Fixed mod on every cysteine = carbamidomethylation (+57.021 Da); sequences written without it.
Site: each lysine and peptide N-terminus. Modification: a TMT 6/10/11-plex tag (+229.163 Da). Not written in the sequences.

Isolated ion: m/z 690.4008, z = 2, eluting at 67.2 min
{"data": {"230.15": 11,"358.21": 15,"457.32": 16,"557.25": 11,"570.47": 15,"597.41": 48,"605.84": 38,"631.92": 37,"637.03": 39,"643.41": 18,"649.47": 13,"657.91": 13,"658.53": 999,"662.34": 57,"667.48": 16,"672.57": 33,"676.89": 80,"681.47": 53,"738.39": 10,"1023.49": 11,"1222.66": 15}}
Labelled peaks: 457.32 b3 | 570.47 b4
Candidate sequences:
#1 GAVIEM[Oxidation]ASK - highly likely
PTMs: oxidation on M6 | Calculated mass: 1378.7896 Da | Error: -1.8 ppm | Matched intensity: 2% | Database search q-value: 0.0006 | Source protein: Rho GTPase-activating protein 12 (Arhgap12, Q8C0D4) | Location: 518-526 | Measured neutral mass: 1378.787 Da | Order not shown by the fragments: G1-V3, E5-K9

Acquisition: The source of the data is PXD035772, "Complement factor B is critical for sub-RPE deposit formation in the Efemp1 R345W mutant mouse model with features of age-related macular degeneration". The sample analysed here came from Mus musculus. The proteins were cleaved with trypsin. Fragmentation: CID; instrument: Orbitrap Fusion Lumos. Low-resolution MS/MS; allow 0.5 m/z on fragment masses.